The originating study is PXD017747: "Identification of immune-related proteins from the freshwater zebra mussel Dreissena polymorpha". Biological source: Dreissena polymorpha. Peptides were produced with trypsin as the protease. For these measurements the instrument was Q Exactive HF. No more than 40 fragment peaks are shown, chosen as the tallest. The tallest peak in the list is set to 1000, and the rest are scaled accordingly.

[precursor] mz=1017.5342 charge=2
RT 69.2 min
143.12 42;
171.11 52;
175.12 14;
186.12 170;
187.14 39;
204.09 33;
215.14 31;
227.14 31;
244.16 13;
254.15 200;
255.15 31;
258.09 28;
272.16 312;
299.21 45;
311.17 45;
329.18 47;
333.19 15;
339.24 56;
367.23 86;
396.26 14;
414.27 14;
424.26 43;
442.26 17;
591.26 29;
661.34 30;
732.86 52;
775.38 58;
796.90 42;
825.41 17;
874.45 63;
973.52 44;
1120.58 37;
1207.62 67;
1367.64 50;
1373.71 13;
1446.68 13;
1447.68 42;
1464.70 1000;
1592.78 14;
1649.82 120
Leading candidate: GLTIGKPC[+57.0215]SFVVNFNGAPR, probability 0.99
PTMs: carbamidomethylation on C8
Formula: C91H144N26O25S
Calculated monoisotopic mass: 2033.0517 Da
Precursor error: +1.1 ppm
Explained intensity: 93%
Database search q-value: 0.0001
Protein: Uncharacterized protein (DPMN_118122, A0A9D4JN80)
Location: 3539-3557
What each peak is: a2 143.12, b2 171.11, y1 175.12, int GK 186.12, int LT-28 187.14, int LT 215.14, a3 244.16, b3-18 254.15, y2-17 255.15, int PC[+57.0215] 258.09, b3 272.16, int IGK 299.21, b4-18 367.23, int IGKP 396.26, a5 414.27, b5-18 424.26, b5 442.26, int PC[+57.0215]SFV 591.26, y6 661.34, y13^2 732.86, y7 775.38, y14^2 796.90, y15^2 825.41, y8 874.45, y9 973.52, y10 1120.58, y11 1207.62, y12 1367.64, b13 1373.71, y13-18 1446.68, y13-17 1447.68, y13 1464.70, y14 1592.78, y15 1649.82